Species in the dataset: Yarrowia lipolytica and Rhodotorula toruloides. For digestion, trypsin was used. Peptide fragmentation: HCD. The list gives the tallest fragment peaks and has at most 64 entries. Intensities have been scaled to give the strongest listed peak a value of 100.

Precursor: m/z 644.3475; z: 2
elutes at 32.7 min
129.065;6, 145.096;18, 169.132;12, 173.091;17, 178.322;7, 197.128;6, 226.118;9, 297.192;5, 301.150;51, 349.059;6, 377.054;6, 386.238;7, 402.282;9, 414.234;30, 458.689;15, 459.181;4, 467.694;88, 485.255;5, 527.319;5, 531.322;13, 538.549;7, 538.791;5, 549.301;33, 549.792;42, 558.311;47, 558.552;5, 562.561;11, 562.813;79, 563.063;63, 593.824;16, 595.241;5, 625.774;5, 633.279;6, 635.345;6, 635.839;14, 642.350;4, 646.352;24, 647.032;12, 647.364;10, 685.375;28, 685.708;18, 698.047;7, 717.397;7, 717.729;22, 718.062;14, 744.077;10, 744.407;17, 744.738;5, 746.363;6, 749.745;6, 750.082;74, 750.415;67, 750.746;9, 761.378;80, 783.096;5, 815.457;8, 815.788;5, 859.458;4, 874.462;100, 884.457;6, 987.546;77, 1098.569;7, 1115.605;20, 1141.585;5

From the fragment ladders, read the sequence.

Charge 2+ and m/z 644.3475 put the neutral mass of the precursor at 1286.680 Da.

y ladder as read from the C-terminus, with water plus a proton (19.018) as the base:
y? 402.282: +383.264 = residues left unassigned
y? 531.322: +129.040 = E
y? 646.352: +115.030 = D
y? 761.378: +115.026 = D
y? 874.462: +113.084 = L/I
y? 987.546: +113.084 = L/I
y? 1115.605: +128.059 = Q
MH+ exceeds the last y ion by 172.08, corresponding to a gap, perhaps A + T

Reading from the N-terminal end, the b series starts at a proton (1.007):
b2 173.091: +172.084 = a gap, perhaps A + T
b3 301.150: +128.059 = Q
b4 414.234: +113.084 = L/I
b5 527.319: +113.085 = L/I
b6 642.350: +115.031 = D
b? 1141.585: +499.235 = residues left unassigned
Last b -> MH+ - H2O (whole peptide): 128.09 = K

Between the cleavages of b 1141.585 and y 402.282, by the precursor mass: 255.17 = a gap, perhaps R + V

The steps fix [172.084 Da]QLLDDE[255.17 Da]K, where a mass stands for residues that they leave open. L stands for leucine or isoleucine, which have the same mass.

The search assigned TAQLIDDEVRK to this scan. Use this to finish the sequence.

TA weighs 172.085, for the gap of 172.084.
VR weighs 255.170, for the gap of 255.17.
The peptide's calculated mass is 1286.683 Da.

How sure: 0.99
Explained peaks:
mz,ion
145.10,a2
173.09,b2
301.15,b3
386.24,a4
402.28,y3
414.23,b4
527.32,b5
531.32,y4
549.30,y9-H2O 2+
549.79,y9-NH3 2+
558.31,y9 2+
593.82,y10 2+
635.35,parent-H2O 2+
635.84,parent-NH3 2+
642.35,b6
646.35,y5
761.38,y6
874.46,y7
987.55,y8
1098.57,y9-NH3
1115.61,y9
1141.59,b10